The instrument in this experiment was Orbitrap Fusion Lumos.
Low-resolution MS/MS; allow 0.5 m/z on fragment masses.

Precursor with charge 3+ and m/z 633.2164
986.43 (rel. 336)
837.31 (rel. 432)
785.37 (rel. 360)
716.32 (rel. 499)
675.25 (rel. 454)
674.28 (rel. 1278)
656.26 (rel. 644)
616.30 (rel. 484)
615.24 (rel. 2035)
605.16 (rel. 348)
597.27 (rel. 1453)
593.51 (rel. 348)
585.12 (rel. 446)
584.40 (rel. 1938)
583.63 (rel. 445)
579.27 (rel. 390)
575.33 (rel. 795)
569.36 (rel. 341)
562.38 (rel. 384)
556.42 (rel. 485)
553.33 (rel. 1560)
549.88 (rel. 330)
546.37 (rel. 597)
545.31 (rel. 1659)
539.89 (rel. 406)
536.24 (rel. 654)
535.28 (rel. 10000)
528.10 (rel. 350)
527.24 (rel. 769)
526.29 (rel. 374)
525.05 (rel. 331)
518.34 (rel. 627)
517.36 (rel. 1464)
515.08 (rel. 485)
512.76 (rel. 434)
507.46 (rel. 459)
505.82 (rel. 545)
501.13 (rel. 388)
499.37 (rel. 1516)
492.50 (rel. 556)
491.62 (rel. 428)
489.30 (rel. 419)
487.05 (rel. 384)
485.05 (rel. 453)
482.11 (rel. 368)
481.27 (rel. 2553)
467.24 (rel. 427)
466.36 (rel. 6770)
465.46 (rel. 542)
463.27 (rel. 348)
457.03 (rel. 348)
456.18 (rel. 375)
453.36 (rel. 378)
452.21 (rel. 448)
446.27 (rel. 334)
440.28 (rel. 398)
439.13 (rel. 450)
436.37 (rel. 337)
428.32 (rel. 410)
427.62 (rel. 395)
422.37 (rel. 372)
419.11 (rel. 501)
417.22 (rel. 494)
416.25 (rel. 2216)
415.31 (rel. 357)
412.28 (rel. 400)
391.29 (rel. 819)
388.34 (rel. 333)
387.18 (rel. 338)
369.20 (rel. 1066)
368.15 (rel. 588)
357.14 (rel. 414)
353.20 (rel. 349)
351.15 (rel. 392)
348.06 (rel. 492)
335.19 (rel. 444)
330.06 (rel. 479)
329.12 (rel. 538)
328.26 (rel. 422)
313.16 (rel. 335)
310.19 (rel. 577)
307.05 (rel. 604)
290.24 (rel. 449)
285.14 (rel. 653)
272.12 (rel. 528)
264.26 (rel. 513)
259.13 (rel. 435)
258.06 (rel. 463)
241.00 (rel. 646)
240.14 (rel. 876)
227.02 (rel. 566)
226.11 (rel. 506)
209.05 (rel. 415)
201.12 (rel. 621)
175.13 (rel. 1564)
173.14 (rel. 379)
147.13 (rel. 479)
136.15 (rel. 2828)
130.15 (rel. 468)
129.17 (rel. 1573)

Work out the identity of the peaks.
y(1) +R at 175.13; y(2) +D at 290.24; b(3) +EKA at 329.12; b(6) +EEE at 716.32; b(9)++ +GGS[Phospho] at 499.37; y(5)-H3PO4 at 545.31; y(6)-H3PO4 at 674.28; y(15)-H2O+++ at 584.40; b(2)-H2O at 240.14; b(11)-H3PO4++ at 579.27; y(5)-H3PO4 M+1 at 546.37; y(6)-H3PO4 M+1 at 675.25

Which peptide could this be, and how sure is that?
* EKAEEEGGS[Phospho]EEEGS[Phospho]DR (confidence 99%)

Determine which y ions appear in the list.
y1 and y2.

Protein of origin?
Neurofilament medium polypeptide (Nefm, P08553), residues 707 to 722.

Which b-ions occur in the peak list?
b3, b6 and b9.

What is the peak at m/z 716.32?
It is b(6) at m/z 716.32: the first 6 residues (EKAEEE), charge 1+.